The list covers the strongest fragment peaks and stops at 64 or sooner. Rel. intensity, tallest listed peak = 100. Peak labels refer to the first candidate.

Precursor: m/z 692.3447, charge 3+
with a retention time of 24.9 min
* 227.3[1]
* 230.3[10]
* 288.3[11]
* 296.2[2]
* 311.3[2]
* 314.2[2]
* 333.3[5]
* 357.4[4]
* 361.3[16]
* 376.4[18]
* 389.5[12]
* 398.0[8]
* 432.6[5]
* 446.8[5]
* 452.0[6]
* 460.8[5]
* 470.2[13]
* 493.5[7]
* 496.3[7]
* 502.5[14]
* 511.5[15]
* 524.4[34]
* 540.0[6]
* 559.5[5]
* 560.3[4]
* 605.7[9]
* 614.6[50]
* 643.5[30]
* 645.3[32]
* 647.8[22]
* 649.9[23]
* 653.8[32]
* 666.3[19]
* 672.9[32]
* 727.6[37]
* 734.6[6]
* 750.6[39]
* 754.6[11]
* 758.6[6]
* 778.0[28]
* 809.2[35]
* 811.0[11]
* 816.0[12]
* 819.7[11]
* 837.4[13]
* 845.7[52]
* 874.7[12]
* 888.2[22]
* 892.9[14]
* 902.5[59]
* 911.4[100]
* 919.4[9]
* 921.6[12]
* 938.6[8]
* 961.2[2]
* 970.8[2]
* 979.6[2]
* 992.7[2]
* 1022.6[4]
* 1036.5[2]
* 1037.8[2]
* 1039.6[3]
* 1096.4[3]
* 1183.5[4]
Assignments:
288.3 → y2
446.8 → y7²⁺
979.6 → y8
1036.5 → y9
361.3 → b1
524.4 → b2
750.6 → b4
837.4 → b5
1039.6 → b7
1096.4 → b8
1183.5 → b9
754.6 → b12²⁺
811.0 → b13²⁺
357.4 → y3-H3PO4
398.0 → y7-H3PO4²⁺
614.6 → y12-H3PO4²⁺
809.2 → y15-H3PO4²⁺
845.7 → b14-H3PO4²⁺
902.5 → b15-H3PO4²⁺
333.3 → a1
496.3 → a2
727.6 → y14-H3PO4²⁺ or y13²⁺
Top hit: [TMT6plex]-MYPESTTGSPARLS[Phospho]LR [99%]
Formula: C83[13C]4H145N23[15N]O30PS; Backbone bonds with an ion: 10 of 15; From protein: Voltage-gated potassium channel subunit beta-2 (KCNAB2, Q13303); Position in protein: 1-16; Residues whose order the peaks leave open: P3-E4, P10-R12, L15-R16

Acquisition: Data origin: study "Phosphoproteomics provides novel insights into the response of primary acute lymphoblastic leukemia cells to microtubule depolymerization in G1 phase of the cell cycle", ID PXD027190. The sample was prepared from Homo sapiens. Conditions of this sample: strain: ALL-5 primary acute lymphoblastic leukemia cells; material: cells (G1 phase, elutriated); health: acute lymphoblastic leukemia; medium: Iscove's Modified Dulbecco's Medium with supplements; extract: phosphopeptide enriched (TiO2 and Fe-NTA). Enzymatic digestion was performed using trypsin. MS/MS acquired on Orbitrap Fusion Lumos. Fragments were measured at unit resolution, so match them within 0.5 m/z.